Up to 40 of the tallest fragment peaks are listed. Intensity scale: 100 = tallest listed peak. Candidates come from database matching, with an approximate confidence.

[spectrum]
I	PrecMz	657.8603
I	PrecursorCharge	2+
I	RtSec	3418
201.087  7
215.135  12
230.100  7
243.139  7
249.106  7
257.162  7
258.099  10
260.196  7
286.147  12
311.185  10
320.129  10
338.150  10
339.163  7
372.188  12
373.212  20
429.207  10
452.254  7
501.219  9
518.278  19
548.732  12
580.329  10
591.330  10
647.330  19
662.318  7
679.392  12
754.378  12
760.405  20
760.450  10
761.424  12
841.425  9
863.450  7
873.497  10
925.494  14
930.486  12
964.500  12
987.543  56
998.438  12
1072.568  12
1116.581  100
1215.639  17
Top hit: VVEGGLLEEELK, 99%
Formula: C58H99N13O21; Calculated monoisotopic mass: 1313.7078 Da; Precursor error: -1.4 ppm; Bonds covered: 8 of 11; Precursor neutral mass: 1313.706 Da; Order taken from the database: L11-K12
Peak identities:
m/z 260.196: y2
m/z 518.278: y4
m/z 647.330: y5
m/z 760.405: y6
m/z 873.497: y7
m/z 987.543: y9
m/z 1116.581: y10
m/z 1215.639: y11
m/z 372.188: y6-NH3++
m/z 501.219: internal LEEE

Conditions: Sample origin: Oncorhynchus mykiss. Digestion: trypsin. The instrument was TripleTOF 5600.